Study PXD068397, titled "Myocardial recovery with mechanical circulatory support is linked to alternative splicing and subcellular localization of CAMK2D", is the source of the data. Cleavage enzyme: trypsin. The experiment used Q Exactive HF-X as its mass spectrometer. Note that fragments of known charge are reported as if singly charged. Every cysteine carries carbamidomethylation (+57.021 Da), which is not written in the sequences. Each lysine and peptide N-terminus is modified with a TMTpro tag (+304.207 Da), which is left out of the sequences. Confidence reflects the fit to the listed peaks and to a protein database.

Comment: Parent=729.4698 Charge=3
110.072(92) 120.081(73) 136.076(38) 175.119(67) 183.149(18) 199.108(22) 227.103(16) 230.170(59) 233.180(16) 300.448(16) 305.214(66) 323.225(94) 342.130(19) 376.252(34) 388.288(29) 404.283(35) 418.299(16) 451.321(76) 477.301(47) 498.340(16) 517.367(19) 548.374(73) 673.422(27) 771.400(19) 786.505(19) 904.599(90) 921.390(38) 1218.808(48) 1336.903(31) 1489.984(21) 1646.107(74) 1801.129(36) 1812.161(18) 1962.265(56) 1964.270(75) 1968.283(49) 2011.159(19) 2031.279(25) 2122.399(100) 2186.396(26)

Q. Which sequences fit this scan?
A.
#1 ATPVIKPIM[Oxidation]LPLLR [very strong, 99%]

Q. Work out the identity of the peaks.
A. y1 = 175.119, tag ion = 305.214, b1 = 376.252, b2 = 477.301, y4 = 498.340, b4 = 673.422, b5 = 786.505, y8-CH4SO = 904.599, b6 = 1218.808, y9-CH4SO = 1336.903, y12-CH4SO = 1646.107, parent = 2186.396

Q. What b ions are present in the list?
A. b1, b2, b4, b5 and b6.

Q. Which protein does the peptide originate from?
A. Cardiac-enriched FHL2-interacting protein (CEFIP, Q711Q0), residues 864 to 877.

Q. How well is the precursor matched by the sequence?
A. Since the calculated m/z is 729.4700, the error works out to -0.3 ppm.